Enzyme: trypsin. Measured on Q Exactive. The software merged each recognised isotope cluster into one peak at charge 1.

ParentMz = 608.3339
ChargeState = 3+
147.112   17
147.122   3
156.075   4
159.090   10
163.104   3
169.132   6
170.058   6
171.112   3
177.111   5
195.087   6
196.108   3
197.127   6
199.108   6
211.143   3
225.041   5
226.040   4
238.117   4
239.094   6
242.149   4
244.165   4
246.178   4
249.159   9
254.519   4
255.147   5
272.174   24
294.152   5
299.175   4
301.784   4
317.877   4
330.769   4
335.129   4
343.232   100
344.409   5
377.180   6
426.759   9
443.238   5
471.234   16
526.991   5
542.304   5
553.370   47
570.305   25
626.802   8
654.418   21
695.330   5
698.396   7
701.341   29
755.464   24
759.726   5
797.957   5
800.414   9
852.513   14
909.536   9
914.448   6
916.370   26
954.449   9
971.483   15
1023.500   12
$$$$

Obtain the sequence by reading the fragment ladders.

For precursor m/z 608.3339 and charge 3+: neutral mass 1821.980 Da.

For the y series, read from the C-terminus and start from water plus a proton (19.018):
y1 147.112: +128.094 = K
y2 246.178: +99.066 = V
y3 343.232: +97.054 = P
y5 553.370: +210.138 = a gap (could be L/I + P, in either order)
y6 654.418: +101.048 = T
y7 755.464: +101.046 = T
y8 852.513: +97.049 = P
y9 909.536: +57.023 = G
MH+ minus the last y ion: 913.45 = a gap, not read here

In the b series, reading runs from the N-terminus and begins at a proton (1.007):
b ion 471.234: +470.227 = a gap, not read here
b ion 570.305: +99.071 = V
b ion 701.341: +131.036 = M
b ion 800.414: +99.073 = V
b ion 914.448: +114.034 = N
b ion 971.483: +57.035 = G

The steps fix [470.227]VMVNGPTT[210.138]PVK, where a mass stands for residues that they leave open.

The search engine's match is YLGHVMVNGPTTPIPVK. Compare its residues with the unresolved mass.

Gap 470.227 -> YLGH (470.228)
Gap 210.138 -> PI (210.137)
Whole peptide: calculated 1821.981 Da, measured 1821.980.

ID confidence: almost certain, 99%
Peak annotations: 147.112 y1; 169.132 PV-CO internal; 171.112 LG internal; 195.087 GH internal; 197.127 PV internal; 199.108 PT internal; 211.143 PI internal; 246.178 y2; 249.159 a2; 294.152 GHV internal; 343.232 y3; 426.759 y8²⁺; 443.238 a4; 471.234 b4; 542.304 a5; 553.370 y5; 570.305 b5; 626.802 b12-H2O²⁺; 654.418 y6; 701.341 b6; 755.464 y7; 800.414 b7; 852.513 y8; 909.536 y9; 914.448 b8; 954.449 b9-NH3; 971.483 b9